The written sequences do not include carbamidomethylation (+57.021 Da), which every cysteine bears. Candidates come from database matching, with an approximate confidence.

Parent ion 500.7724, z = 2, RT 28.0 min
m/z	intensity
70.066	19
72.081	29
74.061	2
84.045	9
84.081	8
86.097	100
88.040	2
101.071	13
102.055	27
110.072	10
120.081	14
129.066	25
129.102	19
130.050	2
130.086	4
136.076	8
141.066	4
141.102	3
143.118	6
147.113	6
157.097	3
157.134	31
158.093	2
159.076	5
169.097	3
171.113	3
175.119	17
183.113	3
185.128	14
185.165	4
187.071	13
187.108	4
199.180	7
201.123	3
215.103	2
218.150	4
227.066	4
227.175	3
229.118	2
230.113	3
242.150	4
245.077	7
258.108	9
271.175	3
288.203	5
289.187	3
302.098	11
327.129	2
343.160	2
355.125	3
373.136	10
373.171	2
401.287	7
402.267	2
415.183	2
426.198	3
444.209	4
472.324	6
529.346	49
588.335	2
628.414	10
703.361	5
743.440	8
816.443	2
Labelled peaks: 86.097 = Imm-L/I, 529.346 = y5, 157.134 = internal AL-CO, 72.081 = Imm-V, 102.055 = Imm-E, 129.066 = b2, 129.102 = internal VG-CO, 175.119 = y1, 185.128 = internal AL, 187.071 = internal GE, 101.071 = a2, 302.098 = internal GEN(+0.98), 628.414 = y6, 373.136 = b4, 84.045 = Imm-E-H2O, 258.108 = b3, 743.440 = y7, 245.077 = internal EN(+0.98), 199.180 = internal LL-CO, 401.287 = y3, 472.324 = y4, 288.203 = y2, 159.076 = internal GE-CO, 227.066 = internal EN(+0.98)-H2O, 187.108 = internal N(+0.98)V-CO, 242.150 = internal GAL, 355.125 = b4-H2O, 271.175 = y2-NH3, 157.097 = internal VG, 227.175 = internal LL, 230.113 = a3, 343.160 = internal N(+0.98)VGA, 158.093 = y1-NH3, 215.103 = internal N(+0.98)V
Suggested sequence: AGEN(+0.98)VGALLR
ID confidence: very strong
Mods: deamidation on N4; Error: -4.7 ppm; Cleavages seen: 8 of 9; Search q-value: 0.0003; Protein: Elongation factor Tu (tuf, B6ENS0); Position in protein: 271-280; Precursor neutral mass: 999.530 Da

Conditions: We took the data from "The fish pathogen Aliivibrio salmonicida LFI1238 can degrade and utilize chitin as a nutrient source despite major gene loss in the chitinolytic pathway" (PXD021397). The analysed material came from Aliivibrio salmonicida LFI1238. Sample conditions: strain: LFI1238; medium: minimal medium with 1% beta-chitin as sole carbon source; time: mid-exponential phase. The enzyme used for digestion was trypsin. Tandem mass spectra were obtained on Q Exactive by means of HCD fragmentation.